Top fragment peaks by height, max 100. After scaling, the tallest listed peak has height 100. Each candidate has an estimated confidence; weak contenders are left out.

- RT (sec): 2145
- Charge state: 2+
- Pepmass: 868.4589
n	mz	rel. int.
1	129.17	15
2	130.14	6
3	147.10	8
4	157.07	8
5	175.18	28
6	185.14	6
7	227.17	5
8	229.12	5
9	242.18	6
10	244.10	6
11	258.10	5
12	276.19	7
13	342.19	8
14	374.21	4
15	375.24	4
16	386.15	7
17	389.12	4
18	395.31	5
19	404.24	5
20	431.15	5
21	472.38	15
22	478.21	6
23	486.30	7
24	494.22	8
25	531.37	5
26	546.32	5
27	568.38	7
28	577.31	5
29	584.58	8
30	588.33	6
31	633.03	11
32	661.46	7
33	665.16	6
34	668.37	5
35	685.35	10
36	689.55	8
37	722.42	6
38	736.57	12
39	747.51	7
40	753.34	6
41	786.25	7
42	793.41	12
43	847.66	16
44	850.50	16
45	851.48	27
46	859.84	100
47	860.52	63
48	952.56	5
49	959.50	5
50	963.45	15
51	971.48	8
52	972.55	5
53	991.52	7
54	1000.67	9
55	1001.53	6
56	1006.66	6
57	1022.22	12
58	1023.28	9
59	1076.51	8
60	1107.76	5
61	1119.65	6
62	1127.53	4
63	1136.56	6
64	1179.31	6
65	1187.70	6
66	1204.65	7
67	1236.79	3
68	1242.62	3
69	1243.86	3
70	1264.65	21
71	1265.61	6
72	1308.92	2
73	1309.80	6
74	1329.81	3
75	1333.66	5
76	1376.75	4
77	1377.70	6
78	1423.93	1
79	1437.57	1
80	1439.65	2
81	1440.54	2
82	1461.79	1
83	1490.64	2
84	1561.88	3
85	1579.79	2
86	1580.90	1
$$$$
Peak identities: 859.84 is p-H2O²⁺; 175.18 is y1; 1264.65 is b12; 472.38 is y4; 129.17 is a1; 736.57 is b7; 633.03 is b12²⁺; 1000.67 is y9; 342.19 is y3-NH3; 494.22 is b4; 157.07 is y1-H2O; 1265.61 is b12 isotope; 1001.53 is y9 isotope; 244.10 is b2; 1377.70 is b13; 229.12 is y2-NH3; 227.17 is b2-NH3; 1329.81 is y13; 1579.79 is y15; 1580.90 is y15 isotope
Call: RSYSAGNASQLELLAR (prob. 0.99)
Precursor neutral mass: 1734.903 Da

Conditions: The sample derives from Mus musculus. Recorded for this sample: strain: TX1072 female embryonic stem cell line or derived clone; material: embryonic stem cell nuclear extract; extract: anti-FLAG immunoprecipitation, on-bead digest. Proteins were cut into peptides with trypsin. Measured on Orbitrap Fusion (HCD). Low-resolution MS/MS; allow 0.5 m/z on fragment masses.